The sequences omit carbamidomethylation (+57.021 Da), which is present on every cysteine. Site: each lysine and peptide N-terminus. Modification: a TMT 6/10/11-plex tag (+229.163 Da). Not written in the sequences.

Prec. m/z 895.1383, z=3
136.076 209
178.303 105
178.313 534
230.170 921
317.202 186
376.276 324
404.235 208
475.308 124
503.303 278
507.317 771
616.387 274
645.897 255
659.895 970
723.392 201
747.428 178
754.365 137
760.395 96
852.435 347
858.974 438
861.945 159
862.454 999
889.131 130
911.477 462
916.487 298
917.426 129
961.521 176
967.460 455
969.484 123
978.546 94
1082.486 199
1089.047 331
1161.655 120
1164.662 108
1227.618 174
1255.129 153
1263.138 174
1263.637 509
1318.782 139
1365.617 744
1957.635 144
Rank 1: SSVLMDVKPWDDETDMK, 0.99
PTMs: only the fixed ones | Formula: C109[13C]12H194N23[15N]3O37S2 | Calculated monoisotopic mass: 2682.3853 Da | Explained intensity: 75% | Cleavages seen: 14 of 16 | Measured neutral mass: 2682.393 Da | Residues the ladder does not order: P9-W10, T14-D15
Identified fragments:
m/z 230.170: tag ion
m/z 317.202: b1
m/z 376.276: y1
m/z 404.235: b2
m/z 475.308: a3
m/z 503.303: b3
m/z 507.317: y2
m/z 616.387: b4
m/z 659.895: b8^2+
m/z 723.392: y4
m/z 747.428: b5
m/z 852.435: y5
m/z 858.974: b11^2+
m/z 861.945: y10^2+
m/z 862.454: b6
m/z 889.131: precursor-18^3+
m/z 911.477: y11^2+
m/z 916.487: b12^2+
m/z 961.521: b7
m/z 967.460: y6
m/z 1082.486: y7
m/z 1089.047: b15^2+
m/z 1318.782: b8
m/z 1365.617: y9

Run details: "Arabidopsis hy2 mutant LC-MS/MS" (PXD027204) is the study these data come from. Sampled organism(s): Arabidopsis thaliana. Conditions of this sample: strain: Col-4; material: seedlings; genotype: wild type; medium: half-strength Murashige and Skoog, 1% sucrose, agar; fraction: 5. The digest was prepared with trypsin. Measured on Orbitrap Fusion Lumos (HCD).